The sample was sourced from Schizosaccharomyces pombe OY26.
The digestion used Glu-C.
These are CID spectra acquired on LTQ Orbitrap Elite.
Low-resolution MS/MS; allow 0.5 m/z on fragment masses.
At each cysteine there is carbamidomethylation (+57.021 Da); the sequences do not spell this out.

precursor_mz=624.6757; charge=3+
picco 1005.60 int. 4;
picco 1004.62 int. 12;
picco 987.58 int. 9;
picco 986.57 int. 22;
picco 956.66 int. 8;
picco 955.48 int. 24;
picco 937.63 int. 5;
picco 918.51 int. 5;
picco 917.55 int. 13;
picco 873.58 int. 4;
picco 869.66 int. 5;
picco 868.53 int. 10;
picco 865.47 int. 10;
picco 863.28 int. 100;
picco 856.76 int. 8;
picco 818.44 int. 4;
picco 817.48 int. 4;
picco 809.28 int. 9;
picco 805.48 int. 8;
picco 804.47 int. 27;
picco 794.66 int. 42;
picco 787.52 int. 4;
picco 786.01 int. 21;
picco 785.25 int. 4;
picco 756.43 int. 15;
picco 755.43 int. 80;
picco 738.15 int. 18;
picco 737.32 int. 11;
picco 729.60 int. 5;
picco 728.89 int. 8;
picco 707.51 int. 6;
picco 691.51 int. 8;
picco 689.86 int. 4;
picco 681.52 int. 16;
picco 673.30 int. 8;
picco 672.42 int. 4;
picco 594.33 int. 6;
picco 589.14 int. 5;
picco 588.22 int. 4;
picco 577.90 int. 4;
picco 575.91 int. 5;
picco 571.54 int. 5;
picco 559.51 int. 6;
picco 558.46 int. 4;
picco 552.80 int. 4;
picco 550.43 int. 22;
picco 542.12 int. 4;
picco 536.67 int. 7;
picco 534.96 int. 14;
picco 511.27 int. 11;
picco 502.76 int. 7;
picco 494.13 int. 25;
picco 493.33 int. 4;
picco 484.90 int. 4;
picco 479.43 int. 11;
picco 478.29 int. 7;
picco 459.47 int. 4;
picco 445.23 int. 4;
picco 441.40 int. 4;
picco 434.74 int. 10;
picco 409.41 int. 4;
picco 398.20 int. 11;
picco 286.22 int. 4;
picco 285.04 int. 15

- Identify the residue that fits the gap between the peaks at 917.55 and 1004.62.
  Gap 87.07: serine (S), residue mass 87.03.

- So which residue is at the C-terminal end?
  It is glutamate (E).

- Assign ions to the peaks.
  y2 +HE = 285.04 | y3 +I = 398.20 | y4 +L = 511.27 | y6 +ED = 755.43 | y7 +I = 868.53 | y7++ = 434.74 | y8 +S = 955.48 | y8++ = 478.29 | y9++ +L = 534.96 | y14++ = 809.28 | y15++ +L = 865.47 | b5 = 441.40 | b7 +YS = 691.51 | b8 +I = 804.47 | b9 +L = 917.55 | b9++ = 459.47 | b10 +S = 1004.62 | b10++ = 502.76 | b11++ +I = 559.51 | b13++ +ED = 681.52 | b14++ +L = 738.15 | b15++ +I = 794.66 | b16++ +H = 863.28 | y4-H2O = 493.33 | y6-H2O = 737.32 | b10-H2O = 986.57 | b11-H2O++ = 550.43 | y6 M+1 = 756.43 | b8 M+1 = 805.48 | y7 M+1 = 869.66 | b9 M+1 = 918.51 | y8 M+1 = 956.66 | b10-H2O M+1 = 987.58 | b10 M+1 = 1005.60

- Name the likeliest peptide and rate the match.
  AALGKYSILSIEDLIHE
Posterior probability: 0.99

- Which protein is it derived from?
  Large ribosomal subunit protein uL30C (rpl701, O60143), residues 179 to 195.

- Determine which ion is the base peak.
  Peak m/z 863.28 -> b16++: the first 16 residues (AALGKYSILSIEDLIH), charge 2+.